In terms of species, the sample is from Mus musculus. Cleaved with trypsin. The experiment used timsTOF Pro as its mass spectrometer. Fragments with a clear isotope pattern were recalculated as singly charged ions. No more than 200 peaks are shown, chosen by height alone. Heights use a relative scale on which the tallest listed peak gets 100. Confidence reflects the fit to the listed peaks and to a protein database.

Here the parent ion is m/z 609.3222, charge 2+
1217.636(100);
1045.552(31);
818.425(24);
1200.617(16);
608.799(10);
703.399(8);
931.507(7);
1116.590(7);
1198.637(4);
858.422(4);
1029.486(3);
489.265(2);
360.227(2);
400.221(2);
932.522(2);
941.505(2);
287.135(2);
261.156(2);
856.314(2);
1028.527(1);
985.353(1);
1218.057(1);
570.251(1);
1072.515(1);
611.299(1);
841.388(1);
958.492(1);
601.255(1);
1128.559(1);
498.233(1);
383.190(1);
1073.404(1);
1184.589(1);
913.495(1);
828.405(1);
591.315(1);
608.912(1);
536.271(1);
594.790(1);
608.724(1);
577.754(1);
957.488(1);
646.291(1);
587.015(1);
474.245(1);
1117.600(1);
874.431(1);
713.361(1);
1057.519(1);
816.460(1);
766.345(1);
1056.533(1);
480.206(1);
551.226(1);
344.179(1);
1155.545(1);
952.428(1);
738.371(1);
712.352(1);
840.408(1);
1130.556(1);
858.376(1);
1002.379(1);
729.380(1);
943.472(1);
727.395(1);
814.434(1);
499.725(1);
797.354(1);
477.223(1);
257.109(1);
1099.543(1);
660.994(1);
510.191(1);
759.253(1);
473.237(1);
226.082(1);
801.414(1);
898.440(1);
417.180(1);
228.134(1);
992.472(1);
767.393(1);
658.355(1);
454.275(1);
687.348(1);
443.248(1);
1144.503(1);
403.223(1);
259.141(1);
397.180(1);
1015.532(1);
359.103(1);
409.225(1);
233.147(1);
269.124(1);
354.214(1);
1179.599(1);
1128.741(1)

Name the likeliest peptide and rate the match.
- TANLDK[hydroxyisobutyryl]EVNK | fairly confident, 90%

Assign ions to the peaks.
y2 261.156 | y3 360.227 | y4 489.265 | y5 703.399 | y6 818.425 | y7 931.507 | y8 1045.552 | y9 1116.590 | b3 287.135 | b4 400.221 | b6 729.380 | b7 858.422 | b8 957.488 | b9^2+ 536.271 | y7-H2O 913.495 | y8-NH3 1028.527 | b3-H2O 269.124 | b4-NH3 383.190 | b6-NH3 712.352 | b7-H2O 840.408 | b7-NH3 841.388 | a3 259.141 | precursor 1217.636 | int(NL) 228.134 | int(K[hydroxyisobutyryl]E) 344.179 | int(LDK[hydroxyisobutyryl]) 443.248 | b8 iso1 958.492 | y9 iso1 1117.600